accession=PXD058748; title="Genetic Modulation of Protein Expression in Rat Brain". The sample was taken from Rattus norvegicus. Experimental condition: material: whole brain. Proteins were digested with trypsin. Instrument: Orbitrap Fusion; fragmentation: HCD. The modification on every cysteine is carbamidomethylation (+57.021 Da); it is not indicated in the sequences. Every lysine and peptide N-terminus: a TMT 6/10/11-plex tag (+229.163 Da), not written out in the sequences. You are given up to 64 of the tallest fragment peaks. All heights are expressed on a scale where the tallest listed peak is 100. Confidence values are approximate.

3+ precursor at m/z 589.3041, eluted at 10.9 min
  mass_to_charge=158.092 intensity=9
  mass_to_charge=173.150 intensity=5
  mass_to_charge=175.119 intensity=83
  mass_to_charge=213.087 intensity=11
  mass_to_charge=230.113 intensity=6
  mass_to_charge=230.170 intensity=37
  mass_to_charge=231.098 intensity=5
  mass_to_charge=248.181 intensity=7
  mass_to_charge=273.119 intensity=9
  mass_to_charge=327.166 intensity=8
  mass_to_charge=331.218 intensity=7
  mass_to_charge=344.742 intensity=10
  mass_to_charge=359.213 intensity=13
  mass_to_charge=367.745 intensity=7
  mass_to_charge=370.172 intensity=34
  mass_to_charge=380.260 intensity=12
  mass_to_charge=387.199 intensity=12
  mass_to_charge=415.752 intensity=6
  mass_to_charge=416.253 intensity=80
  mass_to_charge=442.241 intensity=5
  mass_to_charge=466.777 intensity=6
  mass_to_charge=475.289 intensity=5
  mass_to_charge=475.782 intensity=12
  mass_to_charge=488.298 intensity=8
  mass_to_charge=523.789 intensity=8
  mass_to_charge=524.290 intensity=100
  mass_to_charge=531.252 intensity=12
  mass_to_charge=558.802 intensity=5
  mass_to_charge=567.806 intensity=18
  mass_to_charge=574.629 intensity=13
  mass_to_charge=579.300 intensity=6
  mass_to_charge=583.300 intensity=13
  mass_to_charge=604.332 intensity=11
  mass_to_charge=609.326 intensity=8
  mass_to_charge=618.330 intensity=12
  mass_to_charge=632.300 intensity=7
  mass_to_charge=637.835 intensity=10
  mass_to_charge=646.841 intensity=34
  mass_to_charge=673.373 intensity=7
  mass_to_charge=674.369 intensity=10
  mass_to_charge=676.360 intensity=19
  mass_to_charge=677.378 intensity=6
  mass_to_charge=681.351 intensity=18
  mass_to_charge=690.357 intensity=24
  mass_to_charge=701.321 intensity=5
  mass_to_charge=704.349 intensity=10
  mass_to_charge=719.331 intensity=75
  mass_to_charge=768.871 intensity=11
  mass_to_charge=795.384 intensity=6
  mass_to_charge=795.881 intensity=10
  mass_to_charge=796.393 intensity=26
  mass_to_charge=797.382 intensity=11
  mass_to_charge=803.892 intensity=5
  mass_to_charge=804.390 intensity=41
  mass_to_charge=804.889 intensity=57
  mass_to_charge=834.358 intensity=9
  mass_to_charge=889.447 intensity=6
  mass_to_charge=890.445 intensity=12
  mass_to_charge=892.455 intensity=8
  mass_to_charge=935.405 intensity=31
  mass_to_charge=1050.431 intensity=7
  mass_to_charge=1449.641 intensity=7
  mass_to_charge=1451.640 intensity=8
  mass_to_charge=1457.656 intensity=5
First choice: EKDTDSTGSPDR 0.99
Chemical formula: C66[13C]8H122N18[15N]2O29
Error: +0.5 ppm
Intensity explained: 67%
Backbone bonds with an ion: 10 of 11
Organism: Rattus norvegicus
Fragment ions:
  mass_to_charge=158.092 intensity=9 ann=y1-NH3
  mass_to_charge=173.150 intensity=5 ann=none
  mass_to_charge=175.119 intensity=83 ann=y1
  mass_to_charge=213.087 intensity=11 ann=PD internal
  mass_to_charge=230.113 intensity=6 ann=none
  mass_to_charge=230.170 intensity=37 ann=cleaved tag
  mass_to_charge=231.098 intensity=5 ann=none
  mass_to_charge=248.181 intensity=7 ann=none
  mass_to_charge=273.119 intensity=9 ann=y2-NH3
  mass_to_charge=327.166 intensity=8 ann=none
  mass_to_charge=331.218 intensity=7 ann=a1
  mass_to_charge=344.742 intensity=10 ann=none
  mass_to_charge=359.213 intensity=13 ann=b1
  mass_to_charge=367.745 intensity=7 ann=none
  mass_to_charge=370.172 intensity=34 ann=y3-NH3
  mass_to_charge=380.260 intensity=12 ann=none
  mass_to_charge=387.199 intensity=12 ann=y3
  mass_to_charge=415.752 intensity=6 ann=none
  mass_to_charge=416.253 intensity=80 ann=b3++
  mass_to_charge=442.241 intensity=5 ann=none
  mass_to_charge=466.777 intensity=6 ann=b4++
  mass_to_charge=475.289 intensity=5 ann=none
  mass_to_charge=475.782 intensity=12 ann=none
  mass_to_charge=488.298 intensity=8 ann=none
  mass_to_charge=523.789 intensity=8 ann=none
  mass_to_charge=524.290 intensity=100 ann=b5++
  mass_to_charge=531.252 intensity=12 ann=y5
  mass_to_charge=558.802 intensity=5 ann=b6-H2O++
  mass_to_charge=567.806 intensity=18 ann=b6++
  mass_to_charge=574.629 intensity=13 ann=none
  mass_to_charge=579.300 intensity=6 ann=none
  mass_to_charge=583.300 intensity=13 ann=precursor-H2O+++
  mass_to_charge=604.332 intensity=11 ann=none
  mass_to_charge=609.326 intensity=8 ann=b7-H2O++
  mass_to_charge=618.330 intensity=12 ann=b7++
  mass_to_charge=632.300 intensity=7 ann=y6
  mass_to_charge=637.835 intensity=10 ann=b8-H2O++
  mass_to_charge=646.841 intensity=34 ann=b8++
  mass_to_charge=673.373 intensity=7 ann=none
  mass_to_charge=674.369 intensity=10 ann=none
  mass_to_charge=676.360 intensity=19 ann=none
  mass_to_charge=677.378 intensity=6 ann=none
  mass_to_charge=681.351 intensity=18 ann=b9-H2O++
  mass_to_charge=690.357 intensity=24 ann=b9++
  mass_to_charge=701.321 intensity=5 ann=y7-H2O
  mass_to_charge=704.349 intensity=10 ann=y11++
  mass_to_charge=719.331 intensity=75 ann=y7
  mass_to_charge=768.871 intensity=11 ann=none
  mass_to_charge=795.384 intensity=6 ann=none
  mass_to_charge=795.881 intensity=10 ann=none
  mass_to_charge=796.393 intensity=26 ann=b11++
  mass_to_charge=797.382 intensity=11 ann=none
  mass_to_charge=803.892 intensity=5 ann=none
  mass_to_charge=804.390 intensity=41 ann=none
  mass_to_charge=804.889 intensity=57 ann=none
  mass_to_charge=834.358 intensity=9 ann=y8
  mass_to_charge=889.447 intensity=6 ann=none
  mass_to_charge=890.445 intensity=12 ann=none
  mass_to_charge=892.455 intensity=8 ann=none
  mass_to_charge=935.405 intensity=31 ann=y9
  mass_to_charge=1050.431 intensity=7 ann=y10
  mass_to_charge=1449.641 intensity=7 ann=none
  mass_to_charge=1451.640 intensity=8 ann=none
  mass_to_charge=1457.656 intensity=5 ann=none